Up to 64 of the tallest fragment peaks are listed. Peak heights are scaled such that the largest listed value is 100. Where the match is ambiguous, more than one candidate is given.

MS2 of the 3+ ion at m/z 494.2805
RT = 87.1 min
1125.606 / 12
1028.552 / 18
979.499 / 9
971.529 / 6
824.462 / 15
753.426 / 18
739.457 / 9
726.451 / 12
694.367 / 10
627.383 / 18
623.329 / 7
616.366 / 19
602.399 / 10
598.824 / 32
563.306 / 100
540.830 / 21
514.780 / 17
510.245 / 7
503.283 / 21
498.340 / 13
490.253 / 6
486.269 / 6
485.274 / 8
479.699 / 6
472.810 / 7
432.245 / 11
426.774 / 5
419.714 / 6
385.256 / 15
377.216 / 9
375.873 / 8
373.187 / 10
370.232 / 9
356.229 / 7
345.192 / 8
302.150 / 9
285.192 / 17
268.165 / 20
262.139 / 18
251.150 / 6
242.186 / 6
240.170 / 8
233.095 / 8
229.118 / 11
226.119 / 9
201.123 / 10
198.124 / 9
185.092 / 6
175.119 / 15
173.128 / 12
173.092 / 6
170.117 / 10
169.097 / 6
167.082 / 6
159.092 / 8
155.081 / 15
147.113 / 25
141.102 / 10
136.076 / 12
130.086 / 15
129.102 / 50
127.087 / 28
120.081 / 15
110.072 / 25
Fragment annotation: 110.07 immonium H, 120.08 immonium F, 127.09 internal PG-CO, 129.10 y1-H2O, 130.09 y1-NH3, 141.10 internal AP-CO, 147.11 y1, 155.08 internal PG, 169.10 internal AP, 201.12 internal LD-CO, 226.12 internal APG, 229.12 internal LD, 251.15 internal HL, 262.14 y2, 268.17 b2-NH3, 285.19 b2, 302.15 internal PGF, 356.23 b3, 373.19 internal APGF, 375.87 y11(3+), 377.22 y7(2+), 432.25 y4, 485.27 y5-H2O, 486.27 y9(2+), 503.28 y5, 510.25 internal PGFAH, 514.78 y10(2+), 563.31 y11(2+), 598.82 y12(2+), 616.37 y6, 623.33 internal PGFAHL, 753.43 y7, 824.46 y8, 971.53 y9, 1028.55 y10, 1125.61 y11
Top hit: IK[Carbamyl]APGFAHLAGLDK
Conf.: 0.90
Other candidates: nothing close
Monoisotopic mass: 1479.8198 Da
Matched intensity: 70%
From protein: NADH dehydrogenase [ubiquinone] iron-sulfur protein 2, mitochondrial (NDUFS2, O75306)
Taxon: Homo sapiens

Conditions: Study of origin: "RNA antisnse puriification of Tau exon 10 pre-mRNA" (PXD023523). The sample was sourced from Homo sapiens. UV crosslinking (600 mJ/cm2), lysis, biotinylated 90-mer DNA probe capture of target RNA on streptavidin beads, tryptic digestion; nanoLC C18 120 min gradient on Q Exactive HF, top-20 DDA; Proteome Discoverer 2.2. Sample details: strain: SH-SY5Y; material: cells; genotype: stably expressing Tau minigene; treatment: Tau minigene pre-mRNA probe pull-down; extract: RNA antisense purification after UV crosslinking. Cleaved with trypsin. Which instrument and fragmentation? Q Exactive HF and HCD.